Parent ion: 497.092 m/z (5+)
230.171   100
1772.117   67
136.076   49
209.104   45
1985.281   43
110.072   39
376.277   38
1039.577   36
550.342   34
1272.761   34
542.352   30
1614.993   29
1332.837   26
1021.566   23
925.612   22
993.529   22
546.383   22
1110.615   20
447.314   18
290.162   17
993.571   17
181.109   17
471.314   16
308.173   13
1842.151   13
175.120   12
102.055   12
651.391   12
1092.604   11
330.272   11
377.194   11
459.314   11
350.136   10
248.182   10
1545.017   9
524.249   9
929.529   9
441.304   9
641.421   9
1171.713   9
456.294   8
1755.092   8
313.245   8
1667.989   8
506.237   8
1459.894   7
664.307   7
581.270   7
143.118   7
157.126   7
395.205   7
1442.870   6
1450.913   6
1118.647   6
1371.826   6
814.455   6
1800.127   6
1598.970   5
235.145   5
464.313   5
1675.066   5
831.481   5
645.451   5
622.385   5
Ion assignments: 376.277 = y(1) | 550.342 = y(3) | 651.391 = y(4) | 814.455 = y(5) | 1171.713 = y(6) | 1272.761 = y(7) | 1371.826 = y(8) | 1442.870 = y(9) | 1800.127 = y(10) | 209.104 = b(2) | 308.173 = b(3) | 395.205 = b(4) | 524.249 = b(5) | 581.270 = b(6) | 1039.577 = b(8) | 1110.615 = b(9) | 1667.989 = b(12) | 290.162 = b(3)-H2O | 377.194 = b(4)-H2O | 506.237 = b(5)-H2O | 664.307 = b(7)-H2O | 1021.566 = b(8)-H2O | 1092.604 = b(9)-H2O | 181.109 = a(2) | 441.304 = internal TK[TMT6plex]-H2O | 459.314 = internal TK[TMT6plex] | 102.055 = imm E | 110.072 = imm H | 136.076 = imm Y | 230.171 = intact tag
Proposed sequence: HAVSEGTK[TMT6plex]AVTK[TMT6plex]YTSSK[TMT6plex]
Confidence: confident
Mods: a TMT 6/10/11-plex tag on K8, a TMT 6/10/11-plex tag on K12 and a TMT 6/10/11-plex tag on K17
Elemental formula: C101[13C]12H188N25[15N]3O33
Share of listed intensity explained: 55%
Backbone bonds with an ion: 14 of 16
Observed mass: 2480.424 Da

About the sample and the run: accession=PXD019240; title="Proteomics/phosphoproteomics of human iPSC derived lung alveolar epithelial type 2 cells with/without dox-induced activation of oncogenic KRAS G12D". Origin (species): Homo sapiens. Experimental condition: strain: iPSC line with NKX2-1 GFP and SFTPC tdTomato reporters; material: iPSC-derived alveolar epithelial type 2 cells; genotype: doxycycline-inducible KRAS G12D in AAVS1; extract: whole proteome; tmt mix: doxycycline vs vehicle. Digestion of the proteins employed trypsin. The peptides were measured on Q Exactive HF-X. Processing: isotope clusters collapsed and converted to charge 1; other peaks left as measured.